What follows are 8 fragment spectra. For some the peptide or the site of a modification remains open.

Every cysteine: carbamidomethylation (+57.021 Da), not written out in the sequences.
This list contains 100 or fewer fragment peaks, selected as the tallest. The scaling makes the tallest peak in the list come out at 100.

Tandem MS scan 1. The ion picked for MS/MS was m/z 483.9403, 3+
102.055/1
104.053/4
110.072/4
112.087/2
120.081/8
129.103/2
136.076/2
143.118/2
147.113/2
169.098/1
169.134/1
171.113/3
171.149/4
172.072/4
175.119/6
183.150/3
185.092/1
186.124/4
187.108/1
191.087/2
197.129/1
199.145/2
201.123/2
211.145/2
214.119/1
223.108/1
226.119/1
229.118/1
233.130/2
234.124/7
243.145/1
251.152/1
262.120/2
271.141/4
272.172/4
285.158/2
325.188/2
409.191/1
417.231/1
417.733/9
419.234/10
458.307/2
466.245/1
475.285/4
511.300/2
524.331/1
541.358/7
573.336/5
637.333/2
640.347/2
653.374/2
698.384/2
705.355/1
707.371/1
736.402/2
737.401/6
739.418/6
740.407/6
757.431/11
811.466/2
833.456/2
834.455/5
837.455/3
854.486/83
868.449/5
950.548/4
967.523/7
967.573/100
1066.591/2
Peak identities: 102.055 immonium E | 110.072 immonium H | 129.103 y(1)-H2O+ | 143.118 a(2)+ | 147.113 y(1)+ | 171.113 b(2)+ | 243.145 y(2)-H2O+ | 285.158 b(3)+ | 511.300 y(4)+ | 640.347 y(5)+ | 739.418 y(6)+ | 868.449 y(7)+ | 967.523 y(8)+ | 1066.591 y(9)+
Candidates, best first:
1. LGNVVVEVEHLNK | 90%
Mods: none | Molecular formula: C64H108N18O20 | Neutral mass: 1448.799 Da

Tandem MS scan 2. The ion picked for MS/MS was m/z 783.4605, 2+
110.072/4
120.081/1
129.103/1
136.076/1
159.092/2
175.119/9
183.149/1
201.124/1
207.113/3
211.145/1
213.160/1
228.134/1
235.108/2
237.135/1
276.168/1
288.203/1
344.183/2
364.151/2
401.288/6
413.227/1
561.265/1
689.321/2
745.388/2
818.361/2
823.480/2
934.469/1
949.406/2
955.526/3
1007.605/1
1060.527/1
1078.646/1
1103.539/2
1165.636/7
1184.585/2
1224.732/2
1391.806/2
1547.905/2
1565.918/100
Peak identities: 129.103 a(2)+ | 175.119 y(1)+ | 288.203 y(2)+ | 401.288 y(3)+ | 823.480 y(7)-NH3+ | 1007.605 y(9)-NH3+ | 1078.646 y(10)-NH3+ | 1165.636 b(12)+ | 1391.806 b(14)+ | 1565.918 precursor+
Candidates, best first:
1. VGVNTAAIARPDLIR | 60%
Neutral mass: 1564.906 Da

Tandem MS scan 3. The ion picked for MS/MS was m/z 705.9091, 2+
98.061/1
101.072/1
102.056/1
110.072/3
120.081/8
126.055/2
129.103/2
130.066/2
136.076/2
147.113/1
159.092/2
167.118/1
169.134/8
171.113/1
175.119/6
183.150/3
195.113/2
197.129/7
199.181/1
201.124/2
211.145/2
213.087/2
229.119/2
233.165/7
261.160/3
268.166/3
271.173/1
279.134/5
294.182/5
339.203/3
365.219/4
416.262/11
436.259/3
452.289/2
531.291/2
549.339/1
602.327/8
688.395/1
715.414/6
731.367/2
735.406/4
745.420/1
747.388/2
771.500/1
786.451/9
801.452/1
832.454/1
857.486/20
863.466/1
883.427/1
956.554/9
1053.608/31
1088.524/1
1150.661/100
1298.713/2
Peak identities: 120.081 immonium F | 167.118 int. PP-CO | 169.134 int. PV-CO | 171.113 int. VA | 175.119 y(1)+ | 183.150 int. LP-CO | 195.113 int. PP | 197.129 int. PV | 211.145 int. LP | 233.165 a(2)+ | 261.160 b(2)+ | 268.166 int. PVA | 271.173 y(2)-NH3+ | 294.182 int. PPV | 339.203 int. PVAA | 365.219 int. PPVA | 416.262 y(4)+ | 436.259 int. PPVAA | 452.289 int. PVAAL | 531.291 y(5)+ | 549.339 int. PPVAAL | 602.327 y(6)+ | 715.414 y(7)+ | 786.451 y(8)+ | 857.486 y(9)+ | 956.554 y(10)+ | 1053.608 y(11)+ | 1150.661 y(12)+
Candidates, best first:
1. FLPPVAALADGAIR | 99%
Mods: none | Molecular formula: C66H107N17O17 | Neutral mass: 1409.804 Da

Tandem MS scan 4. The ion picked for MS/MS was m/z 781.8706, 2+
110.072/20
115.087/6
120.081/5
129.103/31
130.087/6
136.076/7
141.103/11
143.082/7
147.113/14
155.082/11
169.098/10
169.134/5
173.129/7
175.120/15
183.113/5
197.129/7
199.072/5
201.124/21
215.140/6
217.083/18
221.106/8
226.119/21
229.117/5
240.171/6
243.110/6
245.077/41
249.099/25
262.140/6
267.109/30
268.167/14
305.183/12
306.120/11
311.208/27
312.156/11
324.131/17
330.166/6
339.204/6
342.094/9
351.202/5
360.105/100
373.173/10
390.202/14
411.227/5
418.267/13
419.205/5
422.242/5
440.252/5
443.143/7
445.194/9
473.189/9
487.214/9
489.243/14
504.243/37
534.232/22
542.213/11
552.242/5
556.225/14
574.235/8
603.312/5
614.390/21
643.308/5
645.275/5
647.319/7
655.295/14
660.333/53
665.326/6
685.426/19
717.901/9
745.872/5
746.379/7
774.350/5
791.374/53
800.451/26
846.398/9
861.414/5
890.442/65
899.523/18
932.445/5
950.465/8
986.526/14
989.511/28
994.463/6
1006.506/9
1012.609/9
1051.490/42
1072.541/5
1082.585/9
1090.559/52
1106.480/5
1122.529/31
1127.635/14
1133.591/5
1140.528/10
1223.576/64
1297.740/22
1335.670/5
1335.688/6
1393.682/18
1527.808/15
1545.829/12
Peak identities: 129.103 y(1)-H2O+ | 130.087 y(1)-NH3+ | 147.113 y(1)+ | 217.083 a(2)+ | 245.077 b(2)+ | 262.140 y(2)+ | 312.156 int. DIT-H2O | 330.166 int. DIT | 342.094 b(3)-H2O+ | 360.105 b(3)+ | 373.173 y(3)-NH3+ | 390.202 y(3)+ | 445.194 a(4)+ | 473.189 b(4)+ | 487.214 y(4)-NH3+ | 504.243 y(4)+ | 556.225 b(5)-H2O+ | 574.235 b(5)+ | 603.312 y(5)+ | 643.308 y(6)-NH3+ | 655.295 b(6)-H2O+ | 660.333 y(6)+ | 774.350 y(7)-NH3+ | 791.374 y(7)+ | 890.442 y(8)+ | 989.511 y(9)+ | 1072.541 y(10)-H2O+ | 1090.559 y(10)+
Candidates, best first:
1. DEDITVVMGVNQDK | 99%
Mods: none | Molecular formula: C64H107N17O26S | Neutral mass: 1561.727 Da

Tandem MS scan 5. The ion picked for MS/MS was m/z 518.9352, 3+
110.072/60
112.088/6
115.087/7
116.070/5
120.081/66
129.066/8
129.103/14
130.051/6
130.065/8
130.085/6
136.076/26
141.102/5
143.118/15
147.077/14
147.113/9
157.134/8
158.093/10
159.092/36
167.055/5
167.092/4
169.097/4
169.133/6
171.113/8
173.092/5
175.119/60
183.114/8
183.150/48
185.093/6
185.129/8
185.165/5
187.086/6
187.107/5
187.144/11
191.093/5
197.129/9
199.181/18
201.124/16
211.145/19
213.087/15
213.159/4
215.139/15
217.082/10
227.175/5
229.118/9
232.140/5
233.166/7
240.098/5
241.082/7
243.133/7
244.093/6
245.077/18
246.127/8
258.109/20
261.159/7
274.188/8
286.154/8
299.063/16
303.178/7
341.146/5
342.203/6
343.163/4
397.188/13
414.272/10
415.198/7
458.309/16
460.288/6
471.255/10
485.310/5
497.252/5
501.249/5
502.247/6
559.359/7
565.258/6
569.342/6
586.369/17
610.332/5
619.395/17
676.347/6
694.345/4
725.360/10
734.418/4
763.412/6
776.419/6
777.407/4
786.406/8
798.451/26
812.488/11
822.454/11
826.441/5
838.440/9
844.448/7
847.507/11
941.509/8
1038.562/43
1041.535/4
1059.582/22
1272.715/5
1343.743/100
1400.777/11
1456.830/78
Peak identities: 112.088 immonium R-NH3 | 158.093 y(1)-NH3+ | 159.092 immonium W | 175.119 y(1)+ | 201.124 a(2)+ | 229.118 b(2)+ | 274.188 y(2)+ | 397.188 b(3)-H2O+ | 415.198 b(3)+ | 458.309 y(4)+ | 569.342 y(5)-NH3+ | 586.369 y(5)+ | 798.451 y(7)+ | 1041.535 y(10)+
Candidates, best first:
1. EVWVGADPDQLAVR | 99%
Mods: none | Molecular formula: C69H107N19O22 | Neutral mass: 1553.784 Da

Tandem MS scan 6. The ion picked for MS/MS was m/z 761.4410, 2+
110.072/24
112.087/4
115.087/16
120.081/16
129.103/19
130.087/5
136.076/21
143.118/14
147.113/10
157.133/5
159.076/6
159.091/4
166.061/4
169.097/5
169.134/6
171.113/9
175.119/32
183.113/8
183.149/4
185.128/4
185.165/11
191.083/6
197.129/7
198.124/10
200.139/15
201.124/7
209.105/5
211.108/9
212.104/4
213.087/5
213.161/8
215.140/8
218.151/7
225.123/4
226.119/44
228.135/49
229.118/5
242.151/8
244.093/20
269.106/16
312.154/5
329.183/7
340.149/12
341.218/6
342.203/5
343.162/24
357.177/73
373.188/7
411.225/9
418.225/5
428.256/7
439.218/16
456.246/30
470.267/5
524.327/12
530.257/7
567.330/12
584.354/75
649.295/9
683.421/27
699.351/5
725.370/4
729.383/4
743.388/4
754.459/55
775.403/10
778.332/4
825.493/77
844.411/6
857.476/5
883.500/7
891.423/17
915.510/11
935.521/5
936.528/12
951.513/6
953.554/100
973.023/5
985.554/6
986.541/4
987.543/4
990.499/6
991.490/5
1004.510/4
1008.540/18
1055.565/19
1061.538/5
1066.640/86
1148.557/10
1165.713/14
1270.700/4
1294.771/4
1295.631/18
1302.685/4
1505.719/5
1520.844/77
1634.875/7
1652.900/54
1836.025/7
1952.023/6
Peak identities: 112.087 immonium R-NH3 | 143.118 int. AV-CO | 157.133 int. AL-CO | 169.097 int. PA | 169.134 int. VP-CO | 171.113 int. AV | 175.119 y(1)+ | 185.128 int. AL | 185.165 int. VI-CO | 197.129 int. VP | 200.139 a(2)+ | 201.124 int. EV-CO | 211.108 b(2)-NH3+ | 213.161 int. VI | 228.135 b(2)+ | 229.118 int. EV | 242.151 int. IQ | 244.093 int. NE | 329.183 a(3)+ | 340.149 b(3)-NH3+ | 341.218 int. VIQ | 342.203 int. EVI | 343.162 int. NEV | 357.177 b(3)+ | 439.218 b(4)-NH3+ | 456.246 b(4)+ | 567.330 y(5)-NH3+ | 584.354 y(5)+ | 683.421 y(6)+ | 754.459 y(7)+ | 825.493 y(8)+ | 936.528 y(9)-NH3+ | 953.554 y(9)+ | 1066.640 y(10)+ | 1165.713 y(11)+
Candidates, best first:
1. LNEVIQAAVPALQR | 99%
Mods: none | Molecular formula: C67H116N20O20 | Neutral mass: 1520.867 Da

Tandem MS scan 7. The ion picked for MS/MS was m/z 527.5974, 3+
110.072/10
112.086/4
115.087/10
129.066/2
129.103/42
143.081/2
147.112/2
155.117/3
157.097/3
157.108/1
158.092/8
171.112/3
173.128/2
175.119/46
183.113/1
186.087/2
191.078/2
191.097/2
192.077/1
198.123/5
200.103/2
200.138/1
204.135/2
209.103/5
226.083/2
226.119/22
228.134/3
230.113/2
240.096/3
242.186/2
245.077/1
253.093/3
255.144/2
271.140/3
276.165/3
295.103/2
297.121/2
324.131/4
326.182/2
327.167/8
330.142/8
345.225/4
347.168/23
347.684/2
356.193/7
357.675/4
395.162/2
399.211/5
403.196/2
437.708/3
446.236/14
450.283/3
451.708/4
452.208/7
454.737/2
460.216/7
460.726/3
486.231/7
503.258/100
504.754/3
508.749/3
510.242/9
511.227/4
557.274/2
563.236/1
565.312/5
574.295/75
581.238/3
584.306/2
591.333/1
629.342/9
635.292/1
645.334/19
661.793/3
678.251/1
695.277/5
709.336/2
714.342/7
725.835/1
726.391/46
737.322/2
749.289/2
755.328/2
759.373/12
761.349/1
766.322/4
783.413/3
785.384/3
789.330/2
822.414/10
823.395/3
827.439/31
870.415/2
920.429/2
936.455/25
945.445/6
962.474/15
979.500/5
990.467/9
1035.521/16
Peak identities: 110.072 immonium H | 112.086 immonium R-NH3 | 115.087 int. AA-CO | 129.066 int. AG | 129.103 int. GV-CO | 143.081 int. AA | 157.097 int. GV | 157.108 y(1)-H2O+ | 158.092 y(1)-NH3+ | 175.119 y(1)+ | 186.087 int. NA | 200.103 int. AAG | 200.138 int. KA | 209.103 int. AH | 228.134 int. AGV | 242.186 b(2)+ | 245.077 int. DE | 253.093 int. HD | 324.131 int. AHD | 330.142 y(3)-NH3+ | 347.168 y(3)+ | 347.684 b(6)++ | 403.196 b(7)-NH3++ | 446.236 y(4)+ | 450.283 b(4)+ | 460.216 b(8)-NH3++ | 486.231 y(5)-NH3+ | 503.258 y(5)+ | 508.749 y(10)++ | 557.274 y(6)-NH3+ | 565.312 b(5)+ | 574.295 y(6)+ | 645.334 y(7)+ | 661.793 y(13)-NH3++ | 725.835 y(14)-NH3++ | 759.373 y(8)+ | 822.414 b(7)+ | 870.415 y(9)-NH3+ | 936.455 b(8)+ | 990.467 b(9)-NH3+
Candidates, best first:
1. LKAHDEQNAAGVGDR | 98%
Mods: none | Molecular formula: C64H105N23O24 | Neutral mass: 1579.770 Da

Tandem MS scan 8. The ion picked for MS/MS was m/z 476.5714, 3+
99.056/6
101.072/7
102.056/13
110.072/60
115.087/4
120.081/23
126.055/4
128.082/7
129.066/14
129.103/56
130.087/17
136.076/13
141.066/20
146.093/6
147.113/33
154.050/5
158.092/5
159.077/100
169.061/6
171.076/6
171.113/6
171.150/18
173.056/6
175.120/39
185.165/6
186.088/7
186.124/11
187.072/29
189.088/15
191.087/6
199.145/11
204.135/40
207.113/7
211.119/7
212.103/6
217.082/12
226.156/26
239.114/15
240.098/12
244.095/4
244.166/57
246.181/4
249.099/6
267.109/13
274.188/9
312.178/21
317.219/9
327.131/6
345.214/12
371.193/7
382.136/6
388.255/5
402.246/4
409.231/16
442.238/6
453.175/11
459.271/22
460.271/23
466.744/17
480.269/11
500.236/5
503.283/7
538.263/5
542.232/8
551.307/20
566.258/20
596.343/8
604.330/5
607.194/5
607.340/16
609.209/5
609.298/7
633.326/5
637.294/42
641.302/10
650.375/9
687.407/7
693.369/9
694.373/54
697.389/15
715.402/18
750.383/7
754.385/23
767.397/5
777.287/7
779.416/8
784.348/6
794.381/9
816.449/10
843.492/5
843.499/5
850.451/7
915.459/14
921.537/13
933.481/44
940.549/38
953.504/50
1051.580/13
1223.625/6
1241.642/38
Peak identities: 102.056 immonium E | 129.103 y(1)-H2O+ | 130.087 y(1)-NH3+ | 147.113 y(1)+ | 159.077 a(2)+ | 169.061 b(2)-H2O+ | 187.072 b(2)+ | 226.156 y(2)-H2O+ | 244.095 b(3)+ | 244.166 y(2)+ | 345.214 y(3)+ | 371.193 int. GEAI | 596.343 int. PKGEAI | 641.302 b(13)++ | 697.389 y(7)-H2O+ | 715.402 y(7)+ | 843.492 y(8)+ | 940.549 y(9)+ | 1051.580 y(10)-H2O+ | 1223.625 y(12)-H2O+ | 1241.642 y(12)+
Candidates, best first:
1. DAGDEPKGEAITPK | 99%
Mods: none | Molecular formula: C60H98N16O24 | Neutral mass: 1426.692 Da

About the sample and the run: This one is from Streptomyces rimosus subsp. rimosus. Enzymatic digestion was performed using trypsin. Mass spectrometer: Q Exactive HF. Peaks come from MaxQuant's processed lists, in which most multiply charged fragments are given as 1+.